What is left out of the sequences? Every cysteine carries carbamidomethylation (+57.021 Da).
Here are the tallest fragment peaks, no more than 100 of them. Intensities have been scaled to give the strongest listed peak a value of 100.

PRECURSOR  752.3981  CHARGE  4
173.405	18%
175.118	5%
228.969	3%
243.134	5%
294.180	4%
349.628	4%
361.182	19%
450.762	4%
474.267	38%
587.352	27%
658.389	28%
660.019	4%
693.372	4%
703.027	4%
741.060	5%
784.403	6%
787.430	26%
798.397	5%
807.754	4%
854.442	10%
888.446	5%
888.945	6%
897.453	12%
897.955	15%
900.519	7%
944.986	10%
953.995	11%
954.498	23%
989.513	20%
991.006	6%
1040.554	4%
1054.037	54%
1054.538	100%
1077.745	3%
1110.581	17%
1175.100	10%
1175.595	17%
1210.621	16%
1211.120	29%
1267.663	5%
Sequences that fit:
1) LGRTELEEESAQLHLSIAELEAILADR (good, 90%)
Mods: none
Calculated mass: 3005.5669 Da
Intensity explained: 87%
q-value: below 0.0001
Precursor neutral mass: 3005.563 Da
Order taken from the database: L1-S16, A25-D26
Fragment assignments: 175.12 = y1+, 243.13 = internal EL, 294.18 = y5++, 361.18 = y3+, 450.76 = y8++, 474.27 = y4+, 587.35 = y5+, 658.39 = y6+, 660.02 = b18+++, 703.03 = b19+++, 787.43 = y7+, 888.45 = b16-H2O++, 888.95 = b16-NH3++, 897.45 = b16++, 897.96 = b16++ iso1, 900.52 = y8+, 944.99 = b17-H2O++, 954.00 = b17++, 954.50 = b17++ iso1, 989.51 = b18++, 1054.04 = b19++, 1054.54 = b19++ iso1, 1110.58 = b20++, 1175.10 = b21++, 1175.60 = b21++ iso1, 1210.62 = b22++, 1211.12 = b22++ iso1

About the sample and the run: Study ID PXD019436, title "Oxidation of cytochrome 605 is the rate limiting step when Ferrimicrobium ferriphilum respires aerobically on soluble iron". Origin (species): Ferrimicrobium acidiphilum DSM 19497. Digestion was done with trypsin. Recorded with HCD fragmentation (instrument: Orbitrap Fusion).